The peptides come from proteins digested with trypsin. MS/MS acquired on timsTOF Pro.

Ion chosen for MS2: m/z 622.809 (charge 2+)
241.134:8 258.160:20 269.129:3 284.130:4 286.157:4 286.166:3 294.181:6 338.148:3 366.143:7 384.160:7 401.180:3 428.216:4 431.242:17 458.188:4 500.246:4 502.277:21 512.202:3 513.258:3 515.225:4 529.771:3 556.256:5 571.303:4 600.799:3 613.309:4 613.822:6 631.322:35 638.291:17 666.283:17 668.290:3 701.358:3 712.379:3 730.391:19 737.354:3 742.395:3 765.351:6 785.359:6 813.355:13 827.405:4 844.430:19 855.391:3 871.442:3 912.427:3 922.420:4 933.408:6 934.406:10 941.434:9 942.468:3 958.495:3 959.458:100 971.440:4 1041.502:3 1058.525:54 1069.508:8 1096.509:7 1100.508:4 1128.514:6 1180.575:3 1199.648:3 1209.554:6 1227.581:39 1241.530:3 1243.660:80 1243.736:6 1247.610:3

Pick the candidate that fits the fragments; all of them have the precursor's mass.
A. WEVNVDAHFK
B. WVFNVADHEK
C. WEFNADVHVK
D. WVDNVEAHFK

Option D: WVDNVEAHFK. Matched b and y fragment ions: 5 for A, 4 for B, 2 for C and 12 for D.

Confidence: high
Ions assigned:
258.16 → a2
286.16 → b2
294.18 → y2
338.15 → internal EAH
401.18 → b3
428.22 → internal VDNV
431.24 → y3
458.19 → internal DNVE
502.28 → y4
515.23 → b4
529.77 → y9²⁺
613.31 → y5-H2O
631.32 → y5
712.38 → y6-H2O
730.39 → y6
827.41 → y7-NH3
844.43 → y7
934.41 → b8-NH3
941.43 → y8-H2O
959.46 → y8
1041.50 → y9-NH3
1058.53 → y9